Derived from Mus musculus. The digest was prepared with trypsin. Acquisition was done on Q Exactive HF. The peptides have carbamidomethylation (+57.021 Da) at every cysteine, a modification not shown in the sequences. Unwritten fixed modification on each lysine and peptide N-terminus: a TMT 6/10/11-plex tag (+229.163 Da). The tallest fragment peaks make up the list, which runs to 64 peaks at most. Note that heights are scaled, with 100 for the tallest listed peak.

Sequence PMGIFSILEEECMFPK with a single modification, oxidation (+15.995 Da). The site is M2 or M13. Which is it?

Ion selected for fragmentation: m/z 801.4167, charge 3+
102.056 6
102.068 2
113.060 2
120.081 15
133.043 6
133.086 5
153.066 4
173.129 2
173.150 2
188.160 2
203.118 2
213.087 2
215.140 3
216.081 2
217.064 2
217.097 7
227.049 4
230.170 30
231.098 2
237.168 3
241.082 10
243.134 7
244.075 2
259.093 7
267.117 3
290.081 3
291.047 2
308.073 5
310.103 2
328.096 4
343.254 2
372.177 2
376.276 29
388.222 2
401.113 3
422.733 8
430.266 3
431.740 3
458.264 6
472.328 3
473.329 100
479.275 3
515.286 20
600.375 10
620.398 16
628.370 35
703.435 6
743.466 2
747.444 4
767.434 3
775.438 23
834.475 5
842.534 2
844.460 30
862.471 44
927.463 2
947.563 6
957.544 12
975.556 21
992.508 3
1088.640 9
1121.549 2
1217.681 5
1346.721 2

Evidence: b4 at 628.370, b5 at 775.438 and b6 at 862.471. Fits M13. Does not fit M2. Assigned site M13: PMGIFSILEEECM(+15.99)FPK.

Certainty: 0.99
Annotated peaks: 102.056 is Imm-E, 120.081 is Imm-F, 133.043 is Imm-C(cam), 215.140 is int(LE-CO), 230.170 is cleaved tag, 231.098 is int(EE-CO), 237.168 is y2++, 241.082 is int(EE-H2O), 243.134 is int(LE), 259.093 is int(EE), 290.081 is int(EC), 308.073 is int(CM(+15.99)), 372.177 is int(LEE), 376.276 is y1, 430.266 is a2, 458.264 is b2, 473.329 is y2, 515.286 is b3, 600.375 is a4, 620.398 is y3, 628.370 is b4, 703.435 is y4-CH4SO, 747.444 is a5, 767.434 is y4, 775.438 is b5, 834.475 is a6, 844.460 is b6-H2O, 862.471 is b6, 927.463 is y5, 947.563 is a7, 957.544 is b7-H2O, 975.556 is b7, 992.508 is y6-CH4SO, 1088.640 is b8, 1121.549 is y7-CH4SO, 1217.681 is b9, 1346.721 is b10